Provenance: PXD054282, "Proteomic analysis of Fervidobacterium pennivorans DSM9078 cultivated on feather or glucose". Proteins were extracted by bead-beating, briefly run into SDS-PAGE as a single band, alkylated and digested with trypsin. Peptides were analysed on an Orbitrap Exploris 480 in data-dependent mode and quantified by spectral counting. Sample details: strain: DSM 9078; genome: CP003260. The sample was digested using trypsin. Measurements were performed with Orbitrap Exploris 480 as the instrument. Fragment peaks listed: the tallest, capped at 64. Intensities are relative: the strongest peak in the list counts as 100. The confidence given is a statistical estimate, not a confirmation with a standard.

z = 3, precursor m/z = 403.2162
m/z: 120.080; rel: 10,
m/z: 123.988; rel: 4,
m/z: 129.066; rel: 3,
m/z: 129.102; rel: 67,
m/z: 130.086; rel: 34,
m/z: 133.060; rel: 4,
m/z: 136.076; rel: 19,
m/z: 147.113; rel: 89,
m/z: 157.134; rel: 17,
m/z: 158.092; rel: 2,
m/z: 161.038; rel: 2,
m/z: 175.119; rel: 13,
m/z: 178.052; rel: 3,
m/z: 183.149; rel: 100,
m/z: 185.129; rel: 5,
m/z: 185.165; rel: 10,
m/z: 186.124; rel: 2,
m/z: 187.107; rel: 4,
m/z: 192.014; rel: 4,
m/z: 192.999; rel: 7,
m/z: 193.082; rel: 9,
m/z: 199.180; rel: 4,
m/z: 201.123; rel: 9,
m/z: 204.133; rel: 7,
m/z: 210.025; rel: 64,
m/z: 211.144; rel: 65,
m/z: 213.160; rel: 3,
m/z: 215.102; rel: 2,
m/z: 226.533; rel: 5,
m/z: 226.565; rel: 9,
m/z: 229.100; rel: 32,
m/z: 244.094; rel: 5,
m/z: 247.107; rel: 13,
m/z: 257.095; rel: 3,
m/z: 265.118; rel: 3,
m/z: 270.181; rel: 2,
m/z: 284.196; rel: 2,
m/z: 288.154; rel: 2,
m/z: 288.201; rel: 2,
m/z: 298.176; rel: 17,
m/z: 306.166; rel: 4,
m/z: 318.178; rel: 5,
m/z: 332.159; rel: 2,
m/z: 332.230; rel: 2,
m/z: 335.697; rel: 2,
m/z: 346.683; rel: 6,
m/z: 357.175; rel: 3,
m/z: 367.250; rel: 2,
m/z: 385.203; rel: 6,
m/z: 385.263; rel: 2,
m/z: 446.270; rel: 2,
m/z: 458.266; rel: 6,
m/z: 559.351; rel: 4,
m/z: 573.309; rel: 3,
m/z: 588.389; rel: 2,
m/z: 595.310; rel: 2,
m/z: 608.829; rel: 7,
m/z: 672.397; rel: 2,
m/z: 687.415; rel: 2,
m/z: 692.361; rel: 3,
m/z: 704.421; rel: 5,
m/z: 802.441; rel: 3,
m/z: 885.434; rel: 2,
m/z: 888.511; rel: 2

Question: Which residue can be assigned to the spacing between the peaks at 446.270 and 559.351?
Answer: Observed difference: 113.081. Matching residue: leucine or isoleucine (L/I). Residue mass: 113.084.

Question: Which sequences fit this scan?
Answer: {"EYLDQIKGNK": "98%"}

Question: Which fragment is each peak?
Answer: 129.102 = y1-H2O, 130.086 = y1-NH3, 136.076 = imm(Y), 147.113 = y1, 265.118 = a2, 318.178 = y3, 335.697 = y6-NH3++, 357.175 = int LDQ, 446.270 = y4, 458.266 = y8++, 559.351 = y5, 687.415 = y6, 802.441 = y7

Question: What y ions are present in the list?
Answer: y1, y3, y4, y5, y6, y7 and y8.

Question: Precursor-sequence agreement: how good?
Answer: Since the calculated m/z is 403.2154, the error works out to +1.9 ppm.

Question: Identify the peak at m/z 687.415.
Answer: The annotation at m/z 687.415 is y6, which stands for the last 6 residues (QIKGNK), charge 1+.